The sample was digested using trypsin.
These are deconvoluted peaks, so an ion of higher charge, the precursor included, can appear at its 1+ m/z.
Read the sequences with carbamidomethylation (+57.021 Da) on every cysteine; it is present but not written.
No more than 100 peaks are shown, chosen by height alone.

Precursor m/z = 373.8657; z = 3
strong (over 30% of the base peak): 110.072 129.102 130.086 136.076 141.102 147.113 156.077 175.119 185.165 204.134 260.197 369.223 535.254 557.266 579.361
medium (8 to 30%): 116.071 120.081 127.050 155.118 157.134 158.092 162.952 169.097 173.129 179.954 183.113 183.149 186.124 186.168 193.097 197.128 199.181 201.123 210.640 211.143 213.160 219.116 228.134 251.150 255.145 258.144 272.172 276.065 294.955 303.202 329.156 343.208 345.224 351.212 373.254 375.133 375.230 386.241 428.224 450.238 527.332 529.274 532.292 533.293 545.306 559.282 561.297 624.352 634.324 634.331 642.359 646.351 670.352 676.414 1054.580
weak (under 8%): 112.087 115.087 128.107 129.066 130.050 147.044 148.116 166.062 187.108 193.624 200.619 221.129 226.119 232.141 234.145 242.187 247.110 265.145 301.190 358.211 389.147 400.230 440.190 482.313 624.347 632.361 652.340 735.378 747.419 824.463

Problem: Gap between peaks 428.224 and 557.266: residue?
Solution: That is a gap of 129.042, so it matches glutamate (E) (residue mass 129.043).

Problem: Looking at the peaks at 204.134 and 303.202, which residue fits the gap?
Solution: The two peaks differ by 99.068; this matches valine (V), residue mass 99.068.

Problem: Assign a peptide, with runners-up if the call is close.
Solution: GDRVEIM(ox)VGK
ID confidence: firm

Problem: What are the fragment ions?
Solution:
y1 147.11
y2 204.13
y3 303.20
y4 450.24
b3 329.16
b4 428.22
b5 557.27
b6 670.35
y1-H2O 129.10
y1-NH3 130.09
y2-H2O 186.12
y2-NH3 187.11
y4-CH4SO 386.24
b3-H2O++ 156.08
b6-H2O 652.34
a4 400.23
a5 529.27
a6 642.36
R-NH3 immonium 112.09
y1 isotope 148.12